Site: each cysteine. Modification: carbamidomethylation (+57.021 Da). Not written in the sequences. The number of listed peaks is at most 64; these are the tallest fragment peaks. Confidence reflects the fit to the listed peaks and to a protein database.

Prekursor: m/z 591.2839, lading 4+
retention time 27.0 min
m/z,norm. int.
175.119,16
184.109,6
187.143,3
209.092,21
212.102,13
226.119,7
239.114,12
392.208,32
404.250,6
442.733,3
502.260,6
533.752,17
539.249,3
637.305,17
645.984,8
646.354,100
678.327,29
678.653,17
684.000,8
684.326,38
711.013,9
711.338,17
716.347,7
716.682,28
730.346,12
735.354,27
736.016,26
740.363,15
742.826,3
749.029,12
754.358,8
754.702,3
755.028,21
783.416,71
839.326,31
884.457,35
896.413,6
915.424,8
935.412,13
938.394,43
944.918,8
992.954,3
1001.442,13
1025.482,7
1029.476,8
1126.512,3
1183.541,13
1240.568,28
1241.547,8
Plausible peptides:
1) TGGPNGSIRNEEEHTHGANSGLK	probable, 90%
Formula: C95H152N34O37
Theoretical neutral mass: 2361.1058 Da
Precursor mass error: +0.3 ppm
Explained intensity: 48%
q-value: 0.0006
Precursor neutral mass: 2361.106 Da
Assigned peaks: 184.109 internal-PN-CO | 212.102 internal-PN | 239.114 internal-HT | 392.208 y8^2 | 404.250 y4 | 442.733 y9^2 | 502.260 y10-H2O^2 | 533.752 b11-NH3^2 | 645.984 y18^3 | 646.354 y7 | 684.000 y19^3 | 684.326 b8 | 716.347 y20^3 | 735.354 y21^3 | 754.358 y22^3 | 783.416 y8 | 884.457 y9 | 1025.482 y19^2

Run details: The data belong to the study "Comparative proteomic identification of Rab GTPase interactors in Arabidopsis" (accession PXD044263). The specimen is from Arabidopsis thaliana. The protease here was trypsin. Spectra from Q Exactive.